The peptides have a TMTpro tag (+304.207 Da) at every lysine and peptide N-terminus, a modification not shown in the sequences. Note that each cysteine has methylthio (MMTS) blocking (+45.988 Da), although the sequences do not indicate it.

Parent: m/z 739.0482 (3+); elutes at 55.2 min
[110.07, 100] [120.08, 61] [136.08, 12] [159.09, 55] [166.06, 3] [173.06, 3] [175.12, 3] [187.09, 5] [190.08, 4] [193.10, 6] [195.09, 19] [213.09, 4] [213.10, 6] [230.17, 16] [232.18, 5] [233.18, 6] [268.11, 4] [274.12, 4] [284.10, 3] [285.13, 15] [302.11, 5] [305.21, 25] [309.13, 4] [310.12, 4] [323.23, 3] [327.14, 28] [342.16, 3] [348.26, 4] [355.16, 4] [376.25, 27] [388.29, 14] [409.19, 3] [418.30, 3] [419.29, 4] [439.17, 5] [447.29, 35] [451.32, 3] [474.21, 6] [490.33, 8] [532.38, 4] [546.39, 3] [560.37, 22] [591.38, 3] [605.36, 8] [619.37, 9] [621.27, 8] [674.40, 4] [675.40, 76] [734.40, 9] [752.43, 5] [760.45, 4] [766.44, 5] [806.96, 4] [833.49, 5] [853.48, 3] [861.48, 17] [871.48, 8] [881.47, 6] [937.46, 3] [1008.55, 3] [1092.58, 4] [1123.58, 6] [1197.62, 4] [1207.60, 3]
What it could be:
1) AAIDWFDGKEFHGN | confident, 99%
Modifications: only the fixed ones
Error: -5.7 ppm
Explained intensity: 81%
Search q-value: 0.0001
Protein match: TATA-binding protein-associated factor 2N (TAF15, Q92804)
Order taken from the database: G8-K9, G13-N14
Fragment ions: y2 +GN at 190.08, y3 +H at 327.14, y4 +F at 474.21, y7 +GKE at 1092.58, y8 +D at 1207.60, b1 +A at 376.25, b2 +A at 447.29, b3 +I at 560.37, b4 +D at 675.40, b5 +W at 861.48, b6 +F at 1008.55, b7 +D at 1123.58, b9(2+) +GK at 806.96, b10(2+) +E at 871.48, y2-NH3 at 173.06, y3-H2O at 309.13, y3-NH3 at 310.12, a1 at 348.26, a2 at 419.29, a3 at 532.38, a5 at 833.49, HG internal at 195.09, DW-CO internal at 274.12, FH internal at 285.13, DW internal at 302.11, FHG internal at 342.16, GK internal at 490.33, DGK internal at 605.36, GKE internal at 619.37, DGKE internal at 734.40, FDGK internal at 752.43, GKEF internal at 766.44, immonium H at 110.07, immonium F at 120.08, immonium W at 159.09, cleaved tag at 305.21

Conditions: Taxon: Homo sapiens. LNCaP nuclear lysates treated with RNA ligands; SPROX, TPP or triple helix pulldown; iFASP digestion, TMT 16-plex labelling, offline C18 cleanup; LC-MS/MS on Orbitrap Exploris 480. Sample details: strain: LNCaP; material: nuclear lysate. The proteins were cleaved with trypsin. Mass spectrometer Orbitrap Exploris 480, fragmentation HCD.